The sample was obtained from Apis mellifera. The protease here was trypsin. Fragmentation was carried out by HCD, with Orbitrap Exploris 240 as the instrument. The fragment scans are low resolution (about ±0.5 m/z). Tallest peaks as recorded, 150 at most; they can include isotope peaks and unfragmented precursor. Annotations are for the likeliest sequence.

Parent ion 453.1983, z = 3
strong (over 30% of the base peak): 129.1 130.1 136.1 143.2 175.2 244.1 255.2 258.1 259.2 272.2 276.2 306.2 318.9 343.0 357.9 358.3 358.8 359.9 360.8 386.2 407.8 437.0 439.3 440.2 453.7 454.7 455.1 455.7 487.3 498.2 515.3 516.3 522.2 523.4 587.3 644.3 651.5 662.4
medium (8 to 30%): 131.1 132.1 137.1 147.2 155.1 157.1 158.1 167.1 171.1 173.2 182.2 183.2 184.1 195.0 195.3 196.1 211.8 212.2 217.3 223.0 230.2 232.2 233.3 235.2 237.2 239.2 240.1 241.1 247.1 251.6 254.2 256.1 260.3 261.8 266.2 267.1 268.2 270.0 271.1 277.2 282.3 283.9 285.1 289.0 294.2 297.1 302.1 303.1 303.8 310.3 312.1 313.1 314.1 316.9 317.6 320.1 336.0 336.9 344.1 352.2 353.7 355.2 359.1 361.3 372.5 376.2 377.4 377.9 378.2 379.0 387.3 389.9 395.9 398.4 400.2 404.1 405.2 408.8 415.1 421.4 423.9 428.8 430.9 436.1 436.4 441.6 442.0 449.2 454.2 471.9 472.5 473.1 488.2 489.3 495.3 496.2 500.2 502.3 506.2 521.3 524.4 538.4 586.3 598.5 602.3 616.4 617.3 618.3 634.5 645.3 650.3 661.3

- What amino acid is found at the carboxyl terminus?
  Arginine (R).

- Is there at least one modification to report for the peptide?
  Yes, it has oxidation on M7.

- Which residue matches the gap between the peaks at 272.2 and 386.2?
  Observed difference: 114.0. Matching residue: asparagine (N). Residue mass: 114.0.

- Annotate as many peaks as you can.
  [(136.1, "imm. Y"), (175.2, "y1"), (244.1, "a2"), (272.2, "b2"), (276.2, "y2"), (357.9, "y5 2+"), (386.2, "b3"), (439.3, "y3"), (515.3, "b4"), (516.3, "b4 M+1"), (586.3, "y4"), (644.3, "b5")]

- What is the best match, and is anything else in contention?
  DRNEEQM[Oxidation]YTR
Match probability: 0.99

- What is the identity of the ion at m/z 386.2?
  The signal at m/z 386.2 is annotated b3: the first 3 residues (DRN), charge 1+.